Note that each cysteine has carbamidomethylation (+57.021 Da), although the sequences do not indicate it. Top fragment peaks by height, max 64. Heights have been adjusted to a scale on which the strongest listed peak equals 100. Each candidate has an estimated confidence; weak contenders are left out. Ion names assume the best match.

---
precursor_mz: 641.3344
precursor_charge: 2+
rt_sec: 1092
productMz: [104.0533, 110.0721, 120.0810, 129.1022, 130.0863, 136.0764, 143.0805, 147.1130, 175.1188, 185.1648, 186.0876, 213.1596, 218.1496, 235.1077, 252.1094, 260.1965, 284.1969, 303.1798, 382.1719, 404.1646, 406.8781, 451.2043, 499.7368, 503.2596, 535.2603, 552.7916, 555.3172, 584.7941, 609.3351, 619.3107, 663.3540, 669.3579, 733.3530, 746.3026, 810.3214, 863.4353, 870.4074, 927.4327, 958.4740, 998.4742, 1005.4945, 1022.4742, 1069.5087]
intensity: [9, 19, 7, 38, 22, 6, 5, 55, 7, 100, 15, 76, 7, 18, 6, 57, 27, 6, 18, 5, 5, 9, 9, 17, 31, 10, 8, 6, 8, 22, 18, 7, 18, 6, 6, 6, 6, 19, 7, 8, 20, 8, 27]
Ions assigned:
  147.1130 y1
  260.1965 y2
  619.3107 y5
  733.3530 y6
  870.4074 y7
  927.4327 y8
  998.4742 y9
  499.7368 y9(2+)
  1069.5087 y10
  535.2603 y10(2+)
  584.7941 y11(2+)
  213.1596 b2
  284.1969 b3
  663.3540 b7
  1022.4742 b10
  129.1022 y1-H2O
  130.0863 y1-NH3
  555.3172 y5-CH4SO
  669.3579 y6-CH4SO
  863.4353 y8-CH4SO
  503.2596 y10-CH4SO(2+)
  552.7916 y11-CH4SO(2+)
  958.4740 b10-CH4SO
  185.1648 a2
  609.3351 precursor-CH4SO(2+)
  143.0805 int AA
  252.1094 int HN
  104.0533 M immonium
  110.0721 H immonium
Matches: {"LVAAGHNPM[Oxidation]DIK": 0.99}
PTMs: oxidation on M9 | Molecular formula: C55H92N16O17S | Calculated mass: 1280.6547 Da | Explained intensity: 83% | Source protein: Chaperonin GroEL 2 (groEL2, Q1D2S1) | Protein positions: 105-116 | Neutral mass: 1280.654 Da | Order taken from the database: P8-D10

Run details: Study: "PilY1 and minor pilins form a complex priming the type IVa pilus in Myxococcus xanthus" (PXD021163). Source species: Myxococcus xanthus DK 1622. Experimental condition: strain: DK1622 derivative. Cleaved with trypsin. Recorded on Q Exactive.